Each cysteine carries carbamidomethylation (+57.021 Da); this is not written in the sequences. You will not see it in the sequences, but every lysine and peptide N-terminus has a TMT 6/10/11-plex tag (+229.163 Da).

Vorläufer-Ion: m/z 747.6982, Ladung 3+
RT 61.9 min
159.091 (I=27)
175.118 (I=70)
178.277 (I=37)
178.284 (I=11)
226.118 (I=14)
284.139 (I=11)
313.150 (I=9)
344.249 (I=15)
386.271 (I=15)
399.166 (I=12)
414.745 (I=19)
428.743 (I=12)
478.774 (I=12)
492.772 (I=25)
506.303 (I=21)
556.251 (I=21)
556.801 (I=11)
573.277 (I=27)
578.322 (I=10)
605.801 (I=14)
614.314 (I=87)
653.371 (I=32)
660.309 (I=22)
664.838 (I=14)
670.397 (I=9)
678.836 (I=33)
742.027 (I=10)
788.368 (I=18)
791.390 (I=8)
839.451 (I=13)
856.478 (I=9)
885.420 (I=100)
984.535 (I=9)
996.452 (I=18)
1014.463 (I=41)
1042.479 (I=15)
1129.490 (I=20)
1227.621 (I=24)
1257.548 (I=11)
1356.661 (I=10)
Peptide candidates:
* RHFWQQDEPQSPWDR (prob. 99%)
Calculated mass: 2240.0714 Da
Matched intensity: 85%
Protein match: Apolipoprotein A-I (APOA1, P02648)
Protein positions: 19-33
Neutral mass: 2240.073 Da
Assigned peaks: 159.091 is immonium W; 175.118 is y1; 226.118 is int PQ; 284.139 is int PW; 313.150 is int PQS; 386.271 is b1; 399.166 is int PWD; 428.743 is b4^2+; 492.772 is b5^2+; 506.303 is b2-NH3; 556.251 is y4-NH3; 556.801 is b6^2+; 573.277 is y4; 605.801 is b7-NH3^2+; 614.314 is b7^2+; 653.371 is b3-NH3; 660.309 is y5; 670.397 is b3; 678.836 is b8^2+; 742.027 is precursor-NH3^3+; 788.368 is y6; 791.390 is b10^2+; 839.451 is b4-NH3; 856.478 is b4; 885.420 is y7; 984.535 is b5; 996.452 is y8-H2O; 1014.463 is y8; 1129.490 is y9; 1227.621 is b7; 1257.548 is y10; 1356.661 is b8

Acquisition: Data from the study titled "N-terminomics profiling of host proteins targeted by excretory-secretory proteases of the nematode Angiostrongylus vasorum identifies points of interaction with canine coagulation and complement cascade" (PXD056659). Species listed for the study: Canis lupus familiaris and Angiostrongylus vasorum. Conditions of this sample: material: plasma (citrate); health: healthy; tmt channels: Angiostrongylus vasorum ESP-treated and PBS control, 5 dogs each; extract: post-polymer N-terminal peptides (TAILS). Digest: trypsin. Fragment spectra were generated by HCD and measured on Orbitrap Fusion Lumos.